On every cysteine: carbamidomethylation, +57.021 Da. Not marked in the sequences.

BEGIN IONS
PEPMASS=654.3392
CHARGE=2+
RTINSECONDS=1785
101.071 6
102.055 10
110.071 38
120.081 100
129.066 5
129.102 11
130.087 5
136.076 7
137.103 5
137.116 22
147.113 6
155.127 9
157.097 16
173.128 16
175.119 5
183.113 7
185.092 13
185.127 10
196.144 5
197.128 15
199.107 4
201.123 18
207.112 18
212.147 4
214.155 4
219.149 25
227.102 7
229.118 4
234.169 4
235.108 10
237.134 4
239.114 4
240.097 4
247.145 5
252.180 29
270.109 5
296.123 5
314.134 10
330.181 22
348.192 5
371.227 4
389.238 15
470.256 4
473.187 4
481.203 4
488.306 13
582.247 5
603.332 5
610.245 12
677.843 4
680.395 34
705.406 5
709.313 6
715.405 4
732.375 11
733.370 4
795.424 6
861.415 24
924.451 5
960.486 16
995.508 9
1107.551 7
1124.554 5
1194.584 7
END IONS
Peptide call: ISFVEEDVHPK[Label:13C(6)15N(2)]
Confidence: 99%
Elemental formula: C53[13C]6H90N12[15N]2O19; Calculated mass: 1306.6649 Da; Precursor error: -0.8 ppm; Bond coverage: 10 of 10; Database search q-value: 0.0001; Organism: Homo sapiens; Neutral mass: 1306.664 Da; Stretches of unproven order: none
Peak labels:
  102.055 imm. E
  110.071 imm. H
  120.081 imm. F
  137.116 y1-18
  155.127 y1
  173.128 a2
  183.113 b2-18
  201.123 b2
  207.112 int SF-28
  219.149 int FV-28
  229.118 int VE
  234.169 y2-18
  235.108 int SF
  237.134 int VH
  247.145 int FV
  252.180 y2
  330.181 b3-18
  348.192 b3
  371.227 y3-18
  389.238 y3
  473.187 int VEED
  481.203 int EDVH
  488.306 y4
  603.332 y5
  732.375 y6
  861.415 y7
  960.486 y8
  1107.551 y9
  1194.584 y10

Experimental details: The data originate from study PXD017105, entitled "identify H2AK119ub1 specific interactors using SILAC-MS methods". Species sampled: Homo sapiens. Sample details: strain: HEK293T; material: nuclear extract pull-down; extract: mononucleosome pull-down, in-gel digest; bait: H2AK119ub1 mononucleosome and unmodified H2A mononucleosome mixed. Protease used: trypsin. Fragmentation was carried out by HCD, with Q Exactive as the instrument.